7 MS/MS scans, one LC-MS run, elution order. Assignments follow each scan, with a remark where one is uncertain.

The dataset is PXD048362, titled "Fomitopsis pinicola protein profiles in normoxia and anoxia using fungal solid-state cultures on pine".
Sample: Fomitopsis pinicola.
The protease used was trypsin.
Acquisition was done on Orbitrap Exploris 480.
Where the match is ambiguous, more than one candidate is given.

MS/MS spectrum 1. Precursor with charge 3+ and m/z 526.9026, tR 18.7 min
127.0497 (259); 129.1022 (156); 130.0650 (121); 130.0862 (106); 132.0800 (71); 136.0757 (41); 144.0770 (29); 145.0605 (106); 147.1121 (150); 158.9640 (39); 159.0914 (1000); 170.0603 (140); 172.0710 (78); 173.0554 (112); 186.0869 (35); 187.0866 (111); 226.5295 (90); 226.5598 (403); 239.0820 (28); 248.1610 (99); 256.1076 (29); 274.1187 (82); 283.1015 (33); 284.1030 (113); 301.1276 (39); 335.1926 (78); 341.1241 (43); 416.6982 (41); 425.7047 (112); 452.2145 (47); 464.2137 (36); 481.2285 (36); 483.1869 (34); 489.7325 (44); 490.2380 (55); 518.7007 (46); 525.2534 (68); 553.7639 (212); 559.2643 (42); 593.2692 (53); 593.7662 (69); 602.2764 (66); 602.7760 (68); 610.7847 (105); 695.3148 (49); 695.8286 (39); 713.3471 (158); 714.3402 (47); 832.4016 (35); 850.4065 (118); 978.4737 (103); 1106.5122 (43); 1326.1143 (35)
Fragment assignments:
147.11,y1 +K
248.16,y2 +T
335.19,y3 +S
713.35,y6 +TNY
850.41,y7 +H
425.70,y7 2+
978.47,y9 +GA
489.73,y9 2+
525.25,y10 2+ +A
1106.51,y11 +G
553.76,y11 2+
610.78,y12 2+ +N
173.06,b2 +GD
129.10,y1-H2O
130.09,y1-NH3
481.23,y4-NH3
832.40,y7-H2O
416.70,y7-H2O 2+
452.21,y8-H2O 2+
602.28,y12-NH3 2+
695.31,y13-NH3 2+
341.12,b3-H2O
145.06,a2
144.08,int NG-CO
172.07,int NG
186.09,int GAG
301.13,int WN
136.08,Imm-Y
159.09,Imm-W
602.78,y12-NH3 2+ M+1
First choice: GDWNGAGAHTNYSTK - 0.99
Calculated mass: 1577.6859 Da; Intensity explained: 63%

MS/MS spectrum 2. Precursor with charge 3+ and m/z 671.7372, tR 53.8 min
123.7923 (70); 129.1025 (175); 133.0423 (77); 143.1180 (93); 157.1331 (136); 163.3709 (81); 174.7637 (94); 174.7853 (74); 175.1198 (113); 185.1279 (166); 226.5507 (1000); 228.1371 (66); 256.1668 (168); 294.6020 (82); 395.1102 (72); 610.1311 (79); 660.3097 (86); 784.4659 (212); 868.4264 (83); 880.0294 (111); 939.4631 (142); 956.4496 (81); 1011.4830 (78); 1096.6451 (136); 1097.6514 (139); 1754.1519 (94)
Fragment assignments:
175.12,y1 +R
784.47,y8
1096.65,y11 +PSK
185.13,b2 +AL
256.17,b3 +A
157.13,a2
1097.65,y11 M+1
First choice: ALALAIHNIPSKPTVIAAGR - 0.90
Calculated mass: 2012.1895 Da; Intensity explained: 29%

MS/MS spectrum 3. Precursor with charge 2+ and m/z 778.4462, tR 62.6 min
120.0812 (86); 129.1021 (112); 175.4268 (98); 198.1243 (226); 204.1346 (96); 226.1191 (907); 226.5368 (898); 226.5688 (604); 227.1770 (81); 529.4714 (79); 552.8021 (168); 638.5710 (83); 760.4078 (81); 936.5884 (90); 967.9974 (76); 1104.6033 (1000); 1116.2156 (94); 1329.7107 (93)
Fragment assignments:
204.13,y2 +GK
1104.60,y11
552.80,y11 2+
1329.71,y13 +PQ
227.18,b2 +LL
129.10,y1-H2O
First choice: LLPQPGYVNSVALGK - 0.60; or none of these - 0.40

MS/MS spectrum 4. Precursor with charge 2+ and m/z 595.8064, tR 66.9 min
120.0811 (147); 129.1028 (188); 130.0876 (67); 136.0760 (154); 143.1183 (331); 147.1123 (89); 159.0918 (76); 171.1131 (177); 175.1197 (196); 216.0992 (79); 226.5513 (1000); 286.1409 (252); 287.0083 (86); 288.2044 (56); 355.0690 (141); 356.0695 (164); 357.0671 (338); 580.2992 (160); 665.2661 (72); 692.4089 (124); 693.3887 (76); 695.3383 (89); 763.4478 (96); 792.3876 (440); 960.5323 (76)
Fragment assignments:
175.12,y1 +R
288.20,y2 +I
695.34,y5 +DYE
792.39,y6 +P
171.11,b2 +GL
286.14,b3 +D
143.12,a2
136.08,Imm-Y
First choice: GLDLPDYEIR - 0.99
Calculated mass: 1189.5979 Da; Intensity explained: 36%

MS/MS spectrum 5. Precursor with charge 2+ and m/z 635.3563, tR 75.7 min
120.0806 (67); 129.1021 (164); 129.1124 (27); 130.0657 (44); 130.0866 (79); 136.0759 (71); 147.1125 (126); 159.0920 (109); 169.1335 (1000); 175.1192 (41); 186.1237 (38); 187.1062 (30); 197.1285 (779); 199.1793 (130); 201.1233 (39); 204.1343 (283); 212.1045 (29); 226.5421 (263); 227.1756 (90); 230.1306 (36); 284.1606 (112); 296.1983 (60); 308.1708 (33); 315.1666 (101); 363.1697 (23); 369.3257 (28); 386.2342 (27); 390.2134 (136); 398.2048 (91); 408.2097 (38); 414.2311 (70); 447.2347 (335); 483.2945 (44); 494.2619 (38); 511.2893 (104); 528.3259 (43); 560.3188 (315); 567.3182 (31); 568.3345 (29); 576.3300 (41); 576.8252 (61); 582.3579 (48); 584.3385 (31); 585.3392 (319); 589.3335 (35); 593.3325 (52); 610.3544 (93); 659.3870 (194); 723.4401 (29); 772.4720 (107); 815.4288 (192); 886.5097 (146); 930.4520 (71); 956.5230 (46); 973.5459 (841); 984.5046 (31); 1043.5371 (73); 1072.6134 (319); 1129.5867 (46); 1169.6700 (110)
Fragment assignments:
175.12,y1 +R
589.33,y5
815.43,y7 +PE
930.45,y8 +D
1043.54,y9 +L
227.18,b2 +LL
199.18,a2
129.11,Imm-R
First choice: LLLDPEDVSLR - 0.90
Calculated mass: 1268.6976 Da; Intensity explained: 8%
Probably co-isolated: VPVSNLVLGWGK, 2+, precursor 634.87. Ions: y1 147.11, b2 197.13, y2 204.13, b3 296.20, y3 390.21, y4 447.23, y5 560.32, b6 610.35, y6 659.39, y7 772.47, y8 886.51, y9 973.55, y10 1072.61, y11 1169.67

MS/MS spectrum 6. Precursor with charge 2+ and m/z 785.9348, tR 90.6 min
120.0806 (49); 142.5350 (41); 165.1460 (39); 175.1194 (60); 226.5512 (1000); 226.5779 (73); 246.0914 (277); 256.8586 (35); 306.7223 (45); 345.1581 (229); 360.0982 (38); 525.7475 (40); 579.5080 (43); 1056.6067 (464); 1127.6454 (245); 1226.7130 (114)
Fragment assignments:
175.12,y1 +R
1056.61,y10
1127.65,y11 +A
1226.71,y12 +V
246.09,b2 +MN
345.16,b3 +V
First choice: MNVVAPSLTALLGER - 0.90
Calculated mass: 1569.8549 Da; Intensity explained: 50%

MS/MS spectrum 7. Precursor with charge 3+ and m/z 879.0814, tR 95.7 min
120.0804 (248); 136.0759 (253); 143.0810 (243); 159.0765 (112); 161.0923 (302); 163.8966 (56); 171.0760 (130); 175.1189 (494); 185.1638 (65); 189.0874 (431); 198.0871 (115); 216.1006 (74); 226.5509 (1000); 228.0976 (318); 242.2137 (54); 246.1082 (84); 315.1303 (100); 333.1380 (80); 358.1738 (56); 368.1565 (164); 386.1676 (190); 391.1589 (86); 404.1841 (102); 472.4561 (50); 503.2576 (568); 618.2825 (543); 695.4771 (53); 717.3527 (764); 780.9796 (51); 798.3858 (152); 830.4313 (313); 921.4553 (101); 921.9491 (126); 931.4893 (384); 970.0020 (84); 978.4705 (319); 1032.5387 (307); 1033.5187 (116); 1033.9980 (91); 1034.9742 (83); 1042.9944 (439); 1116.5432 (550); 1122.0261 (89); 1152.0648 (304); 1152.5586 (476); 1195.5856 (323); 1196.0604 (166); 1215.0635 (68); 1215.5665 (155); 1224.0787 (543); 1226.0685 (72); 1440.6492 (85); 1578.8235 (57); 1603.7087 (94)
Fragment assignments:
175.12,y1 +R
503.26,y4 +VND
618.28,y5 +D
717.35,y6 +V
830.43,y7 +L
931.49,y8 +T
1032.54,y9 +T
1195.59,y10 +Y
798.39,y13 2+ +RDE
921.46,y15 2+ +FV
978.47,y16 2+ +N
1042.99,y17 2+ +E
1152.06,y19 2+ +AF
1224.08,y21 2+ +GS
189.09,b2 +ST
246.11,b3 +G
333.14,b4 +S
404.18,b5 +A
1440.65,b13
1603.71,b14 +Y
1116.54,b20 2+
1034.00,y17-H2O 2+
1215.06,y21-H2O 2+
1215.57,y21-NH3 2+
171.08,b2-H2O
228.10,b3-H2O
315.13,b4-H2O
386.17,b5-H2O
161.09,a2
159.08,int TG
391.16,int FEN
120.08,Imm-F
136.08,Imm-Y
921.95,y15 2+ M+1
1152.56,y19 2+ M+1
First choice: STGSAFENFVRDEYTTLVDVNDR - 0.99
Calculated mass: 2634.2198 Da; Intensity explained: 78%